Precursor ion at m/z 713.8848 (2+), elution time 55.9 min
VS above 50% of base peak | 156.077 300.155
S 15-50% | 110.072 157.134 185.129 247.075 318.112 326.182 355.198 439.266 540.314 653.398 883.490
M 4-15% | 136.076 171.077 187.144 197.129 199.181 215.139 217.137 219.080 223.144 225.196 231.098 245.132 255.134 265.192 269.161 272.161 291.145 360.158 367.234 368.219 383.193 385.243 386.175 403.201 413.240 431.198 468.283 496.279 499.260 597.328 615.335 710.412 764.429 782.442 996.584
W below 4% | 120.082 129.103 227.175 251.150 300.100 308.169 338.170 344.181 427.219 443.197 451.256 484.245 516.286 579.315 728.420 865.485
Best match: LADMLTEITLGLH, probability 0.99
Modifications: none
Monoisotopic mass: 1425.7538 Da
Share of listed intensity explained: 74%
Source protein: Glutaryl-CoA dehydrogenase, mitochondrial (GCDH, Q92947)
Position in protein: 336-348
Protein's organism: Homo sapiens
Precursor neutral mass: 1425.755 Da
Identified fragments:
* 156.077 = y1
* 269.161 = y2
* 326.182 = y3
* 439.266 = y4
* 540.314 = y5
* 653.398 = y6
* 782.442 = y7
* 883.490 = y8
* 185.129 = b2
* 300.155 = b3
* 431.198 = b4
* 251.150 = y2-H2O
* 308.169 = y3-H2O
* 764.429 = y7-H2O
* 865.485 = y8-H2O
* 157.134 = a2
* 272.161 = a3
* 403.201 = a4
* 187.144 = internal LT-CO
* 197.129 = internal LT-H2O
* 215.139 = internal LT
* 217.137 = internal ML-CO
* 219.080 = internal DM-CO
* 231.098 = internal TE
* 245.132 = internal ML
* 247.075 = internal DM
* 318.112 = internal ADM
* 344.181 = internal LTE
* 360.158 = internal DML
* 385.243 = internal ITLG
* 110.072 = imm H

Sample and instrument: Organism: Homo sapiens. Fragmentation used: HCD.